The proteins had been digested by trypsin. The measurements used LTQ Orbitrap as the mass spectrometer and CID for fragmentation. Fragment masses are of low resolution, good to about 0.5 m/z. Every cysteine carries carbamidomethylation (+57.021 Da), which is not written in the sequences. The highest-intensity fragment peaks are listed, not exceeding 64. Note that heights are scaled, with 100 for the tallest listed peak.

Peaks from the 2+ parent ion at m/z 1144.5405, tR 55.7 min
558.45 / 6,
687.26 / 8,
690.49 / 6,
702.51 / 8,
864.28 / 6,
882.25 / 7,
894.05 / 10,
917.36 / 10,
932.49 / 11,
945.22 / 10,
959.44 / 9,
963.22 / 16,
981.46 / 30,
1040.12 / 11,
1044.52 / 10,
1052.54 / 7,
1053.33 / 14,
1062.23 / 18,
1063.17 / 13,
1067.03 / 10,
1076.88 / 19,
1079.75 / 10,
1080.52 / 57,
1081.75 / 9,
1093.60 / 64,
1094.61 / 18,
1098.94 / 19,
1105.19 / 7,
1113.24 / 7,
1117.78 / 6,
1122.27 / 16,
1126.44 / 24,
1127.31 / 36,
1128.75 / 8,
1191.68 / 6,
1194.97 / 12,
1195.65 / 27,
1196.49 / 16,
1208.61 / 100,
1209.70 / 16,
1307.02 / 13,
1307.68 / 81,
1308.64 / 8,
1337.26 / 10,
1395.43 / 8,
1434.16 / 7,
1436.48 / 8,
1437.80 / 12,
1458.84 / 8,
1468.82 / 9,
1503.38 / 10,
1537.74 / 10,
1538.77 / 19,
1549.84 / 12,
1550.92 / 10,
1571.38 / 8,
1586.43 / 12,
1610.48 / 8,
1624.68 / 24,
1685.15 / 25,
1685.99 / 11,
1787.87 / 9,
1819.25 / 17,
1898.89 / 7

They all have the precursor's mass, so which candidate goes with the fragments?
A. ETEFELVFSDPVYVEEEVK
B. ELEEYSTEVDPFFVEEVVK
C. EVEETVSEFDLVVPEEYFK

Chosen: B (ELEEYSTEVDPFFVEEVVK). Matching the b and y ions to the spectrum gives 1 for A, 16 for B and 2 for C.

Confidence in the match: fairly confident, 90%
Fragment ions: {"702.51": "y6", "1093.60": "y9", "1208.61": "y10", "1307.68": "y11", "1436.48": "y12", "1537.74": "y13", "1624.68": "y14", "1787.87": "y15", "981.46": "b8", "1080.52": "b9", "1195.65": "b10", "1191.68": "y10-NH3", "1898.89": "y16-H2O", "963.22": "b8-H2O", "1052.54": "a9", "1094.61": "y9 isotope", "1196.49": "b10 isotope", "1209.70": "y10 isotope", "1308.64": "y11 isotope"}